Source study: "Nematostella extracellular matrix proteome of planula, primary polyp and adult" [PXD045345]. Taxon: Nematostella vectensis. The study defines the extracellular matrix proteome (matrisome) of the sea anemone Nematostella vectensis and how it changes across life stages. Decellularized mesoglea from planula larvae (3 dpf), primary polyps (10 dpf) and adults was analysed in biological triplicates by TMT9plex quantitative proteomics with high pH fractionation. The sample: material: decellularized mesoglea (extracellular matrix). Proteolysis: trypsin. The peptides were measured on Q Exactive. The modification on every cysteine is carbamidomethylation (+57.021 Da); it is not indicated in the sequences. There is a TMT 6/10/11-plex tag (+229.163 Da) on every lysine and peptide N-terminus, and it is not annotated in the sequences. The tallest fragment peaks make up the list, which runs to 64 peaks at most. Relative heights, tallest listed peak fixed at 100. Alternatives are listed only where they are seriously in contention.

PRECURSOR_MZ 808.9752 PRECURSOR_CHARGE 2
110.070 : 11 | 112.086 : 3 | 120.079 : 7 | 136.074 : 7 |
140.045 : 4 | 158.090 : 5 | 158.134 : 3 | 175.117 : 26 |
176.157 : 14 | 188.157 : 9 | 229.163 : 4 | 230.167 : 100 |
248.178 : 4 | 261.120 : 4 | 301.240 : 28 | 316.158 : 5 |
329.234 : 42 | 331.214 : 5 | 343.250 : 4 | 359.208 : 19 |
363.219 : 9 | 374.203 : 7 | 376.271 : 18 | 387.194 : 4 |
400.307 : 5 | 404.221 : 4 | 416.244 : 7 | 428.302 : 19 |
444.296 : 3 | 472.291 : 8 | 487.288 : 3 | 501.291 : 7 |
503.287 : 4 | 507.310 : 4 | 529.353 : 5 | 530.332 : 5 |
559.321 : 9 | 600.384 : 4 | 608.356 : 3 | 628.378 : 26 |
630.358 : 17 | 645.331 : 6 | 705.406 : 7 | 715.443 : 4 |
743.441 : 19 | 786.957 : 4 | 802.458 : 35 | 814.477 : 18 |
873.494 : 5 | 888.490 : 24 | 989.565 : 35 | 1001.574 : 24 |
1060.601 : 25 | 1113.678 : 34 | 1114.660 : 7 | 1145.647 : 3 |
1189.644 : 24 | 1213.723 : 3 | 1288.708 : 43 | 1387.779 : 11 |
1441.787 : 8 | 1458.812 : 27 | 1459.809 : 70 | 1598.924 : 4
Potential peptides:
1. VVEAPYLIVAGTR | 0.99
PTMs: only the fixed ones
Chemical formula: C72[13C]4H126N17[15N]O20
Mass error: -8.8 ppm
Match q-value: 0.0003
Source protein: Peptidase S9 prolyl oligopeptidase catalytic domain-containing protein (NEMVEDRAFT_v1g197267, A7RHN7)
Precursor neutral mass: 1615.936 Da
Residues whose order the peaks leave open: P5-Y6, A10-T12
Peak assignments: R-NH3 immonium (112.086); Y immonium (136.074); y1-NH3 (158.090); y1 (175.117); intact tag (230.167); a1 (301.240); y3-NH3 (316.158); b1 (329.234); int(PYL) (374.203); y4-NH3 (387.194); a2 (400.307); y4 (404.221); b2 (428.302); int(PYLI) (487.288); y5 (503.287); a3 (529.353); a4 (600.384); b4 (628.378); b6 (888.490); y9 (989.565); b7 (1001.574); y10 (1060.601); b8 (1114.660); y11 (1189.644); b9 (1213.723); y12 (1288.708)